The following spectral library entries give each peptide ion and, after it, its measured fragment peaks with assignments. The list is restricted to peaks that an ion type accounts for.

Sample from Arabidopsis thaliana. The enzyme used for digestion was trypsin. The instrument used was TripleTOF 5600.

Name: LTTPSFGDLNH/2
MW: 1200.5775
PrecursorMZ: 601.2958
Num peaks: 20
110.071 31 immonium H
156.078 12 y1+
197.127 33 b2-H2O+
270.121 10 y2+
286.142 12 int TPS
298.174 23 b3-H2O+
383.208 15 y3+
443.706 17 y8++
485.227 37 y9-H2O++
494.230 31 y9++
555.256 30 y5+
702.320 20 y6+
771.342 8 y7-H2O+
772.332 8 y7-NH3+
789.352 39 y7+
868.398 4 y8-H2O+
869.375 10 y8-NH3+
886.406 100 y8+
969.447 10 y9-H2O+
987.455 28 y9+
Reliability: 99%

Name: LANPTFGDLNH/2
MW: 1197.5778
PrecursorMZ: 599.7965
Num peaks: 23
110.073 14 immonium H
156.078 12 y1+
185.130 16 b2+
199.109 6 int PT
253.092 10 y2-NH3+
270.121 12 y2+
299.173 19 b3+
366.176 12 y3-NH3+
383.207 9 y3+
450.719 18 y8++
507.737 26 y9++
518.230 5 int PTFGD
555.250 35 y5+
590.793 4 precursor-H2O++
685.299 4 y6-NH3+
702.321 29 y6+
785.371 8 y7-H2O+
803.371 22 y7+
882.393 16 y8-H2O+
900.421 100 y8+
996.455 8 y9-H2O+
1014.456 20 y9+
1085.510 7 y10+
Reliability: 99%